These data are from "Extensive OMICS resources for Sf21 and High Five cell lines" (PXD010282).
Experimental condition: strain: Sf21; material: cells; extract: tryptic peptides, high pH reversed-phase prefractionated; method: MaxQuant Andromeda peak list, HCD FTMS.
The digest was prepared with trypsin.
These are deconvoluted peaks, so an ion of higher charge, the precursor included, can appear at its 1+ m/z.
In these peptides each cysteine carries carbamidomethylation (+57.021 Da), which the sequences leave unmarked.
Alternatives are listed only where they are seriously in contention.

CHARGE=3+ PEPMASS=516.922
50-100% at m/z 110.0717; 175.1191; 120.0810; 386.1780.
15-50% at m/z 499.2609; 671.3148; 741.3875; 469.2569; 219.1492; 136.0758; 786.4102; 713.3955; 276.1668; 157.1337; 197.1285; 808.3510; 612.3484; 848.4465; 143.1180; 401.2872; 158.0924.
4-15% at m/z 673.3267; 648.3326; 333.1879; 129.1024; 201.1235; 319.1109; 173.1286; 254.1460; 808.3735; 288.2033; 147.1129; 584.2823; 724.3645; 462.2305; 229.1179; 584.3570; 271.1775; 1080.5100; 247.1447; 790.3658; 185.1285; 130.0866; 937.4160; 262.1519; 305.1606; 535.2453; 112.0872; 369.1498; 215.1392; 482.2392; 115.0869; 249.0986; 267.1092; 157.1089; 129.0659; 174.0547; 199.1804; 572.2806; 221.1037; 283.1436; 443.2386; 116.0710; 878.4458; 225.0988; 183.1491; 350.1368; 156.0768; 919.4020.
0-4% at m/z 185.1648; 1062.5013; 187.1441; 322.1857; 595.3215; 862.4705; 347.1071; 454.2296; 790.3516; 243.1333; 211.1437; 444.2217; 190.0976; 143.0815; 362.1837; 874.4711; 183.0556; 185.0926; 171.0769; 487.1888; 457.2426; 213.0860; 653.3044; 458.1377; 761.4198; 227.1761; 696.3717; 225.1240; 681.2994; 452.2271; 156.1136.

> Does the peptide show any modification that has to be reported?
Modifications to report: none.

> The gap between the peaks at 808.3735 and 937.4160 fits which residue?
Between the peaks lies a gap of 129.0425, matching glutamate (E), for which the residue mass is 129.0426.

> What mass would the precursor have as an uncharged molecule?
1547.744 Da, where the mass equals 3 times (m/z − 1.00728).

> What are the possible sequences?
RNDLIEHSDFFR
Estimated probability: 99%

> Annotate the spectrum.
- 110.0717: imm H
- 112.0872: imm R-NH3
- 120.0810: imm F
- 157.1089: y1-H2O+
- 158.0924: y1-NH3+
- 175.1191: y1+
- 199.1804: int LI-CO
- 201.1235: int DL-CO
- 215.1392: int IE-CO
- 225.0988: int HS
- 225.1240: int IE-H2O
- 227.1761: int LI
- 229.1179: int DL
- 243.1333: int IE
- 249.0986: int EH-H2O
- 267.1092: int EH
- 305.1606: y2-NH3+
- 322.1857: y2+
- 350.1368: int SDF
- 369.1498: b3-NH3+
- 386.1780: b3+
- 452.2271: y3-NH3+
- 469.2569: y3+
- 482.2392: b4-NH3+
- 499.2609: b4+
- 584.2823: y4+
- 595.3215: b5-NH3+
- 612.3484: b5+
- 653.3044: y5-H2O+
- 671.3148: y5+
- 713.3955: a6+
- 724.3645: b6-NH3+
- 741.3875: b6+
- 790.3658: y6-H2O+
- 808.3735: y6+
- 878.4458: b7+
- 919.4020: y7-H2O+
- 937.4160: y7+
- 1062.5013: b9-H2O+
- 1080.5100: b9+